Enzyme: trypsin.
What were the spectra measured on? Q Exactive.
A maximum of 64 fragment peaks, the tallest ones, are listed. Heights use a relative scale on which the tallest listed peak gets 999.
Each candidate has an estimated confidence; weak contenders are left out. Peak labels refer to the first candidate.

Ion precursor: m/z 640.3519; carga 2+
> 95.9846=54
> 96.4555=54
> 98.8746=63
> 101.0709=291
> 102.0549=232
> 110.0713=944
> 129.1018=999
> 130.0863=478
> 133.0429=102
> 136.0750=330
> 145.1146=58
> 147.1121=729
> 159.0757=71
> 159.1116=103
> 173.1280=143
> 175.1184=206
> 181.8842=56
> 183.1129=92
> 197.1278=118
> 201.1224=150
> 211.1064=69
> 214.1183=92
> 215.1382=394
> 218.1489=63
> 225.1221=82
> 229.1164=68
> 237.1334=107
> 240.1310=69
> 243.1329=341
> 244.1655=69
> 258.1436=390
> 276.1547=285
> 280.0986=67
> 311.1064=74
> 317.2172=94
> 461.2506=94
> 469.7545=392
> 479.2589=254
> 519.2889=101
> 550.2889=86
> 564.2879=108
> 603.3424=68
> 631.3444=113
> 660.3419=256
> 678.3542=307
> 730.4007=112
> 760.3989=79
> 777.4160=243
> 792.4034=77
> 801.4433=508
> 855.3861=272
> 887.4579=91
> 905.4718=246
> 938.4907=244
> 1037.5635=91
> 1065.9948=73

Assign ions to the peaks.
y1: 147.1121
y2: 276.1547
y6: 730.4007
y7: 801.4433
y8: 938.4907
y8(2+): 469.7545
y9: 1037.5635
y9(2+): 519.2889
b2: 243.1329
b4: 479.2589
b5: 550.2889
b6: 678.3542
b7: 777.4160
b8: 905.4718
y1-H2O: 129.1018
y1-NH3: 130.0863
y2-H2O: 258.1436
b2-H2O: 225.1221
b4-H2O: 461.2506
b6-H2O: 660.3419
b7-NH3: 760.3989
b8-H2O: 887.4579
a1: 102.0549
a2: 215.1382
precursor-H2O(2+): 631.3444
int VE-CO: 201.1224
int VE-H2O: 211.1064
int VE: 229.1164
int VH: 237.1334
Imm-Q: 101.0709
Imm-H: 110.0713

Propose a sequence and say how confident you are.
ELVHAQVQVEK (99%)

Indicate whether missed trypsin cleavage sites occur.
None present.

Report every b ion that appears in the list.
b2, b4, b5, b6, b7 and b8.